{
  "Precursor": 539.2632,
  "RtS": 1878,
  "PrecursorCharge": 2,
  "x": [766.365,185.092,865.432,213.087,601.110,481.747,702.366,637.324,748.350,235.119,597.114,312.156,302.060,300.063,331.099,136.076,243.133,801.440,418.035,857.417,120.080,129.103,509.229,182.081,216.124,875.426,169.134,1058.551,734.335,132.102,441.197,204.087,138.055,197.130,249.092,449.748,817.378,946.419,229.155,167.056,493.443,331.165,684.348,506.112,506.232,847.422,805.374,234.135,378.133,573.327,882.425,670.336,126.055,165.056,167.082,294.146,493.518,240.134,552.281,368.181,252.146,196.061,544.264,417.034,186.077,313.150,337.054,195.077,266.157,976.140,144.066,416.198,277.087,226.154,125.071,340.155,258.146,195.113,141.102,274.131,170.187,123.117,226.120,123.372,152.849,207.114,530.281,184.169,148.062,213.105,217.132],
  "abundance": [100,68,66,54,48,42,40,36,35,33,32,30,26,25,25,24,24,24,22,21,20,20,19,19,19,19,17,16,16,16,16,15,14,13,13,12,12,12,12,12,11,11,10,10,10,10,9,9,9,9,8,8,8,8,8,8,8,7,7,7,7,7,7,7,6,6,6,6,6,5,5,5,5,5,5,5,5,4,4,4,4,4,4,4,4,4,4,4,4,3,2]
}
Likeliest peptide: DPVEKTM[Oxidation]EL - confident
PTMs: oxidation on M7
Intensity explained: 48%
Backbone bonds with an ion: 8 of 8
From protein: PRELI domain containing protein 3B (PRELID3B, Q9Y3B1)
Residues: 85-93
Species: Homo sapiens
Stretches of unproven order: none
Fragment matches: 132.102 = y1, 185.092 = a2, 195.077 = b2-18, 213.087 = b2, 243.133 = y2-18, 294.146 = b3-18, 312.156 = b3, 378.133 = internal-TM[Oxidation]E, 441.197 = b4, 449.748 = y8-64^2+, 481.747 = y8^2+, 506.232 = internal-EKTM[Oxidation], 509.229 = y4, 573.327 = y5-64, 637.324 = y5, 670.336 = b6, 702.366 = y6-64, 748.350 = y6-18, 766.365 = y6, 801.440 = y7-64, 817.378 = b7, 847.422 = y7-18, 865.432 = y7, 882.425 = b8-64, 946.419 = b8

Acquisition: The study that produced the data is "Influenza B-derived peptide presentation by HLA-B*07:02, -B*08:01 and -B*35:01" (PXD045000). Derived from Homo sapiens. No digest: the peptides were measured without adding a protease. Run on Q Exactive.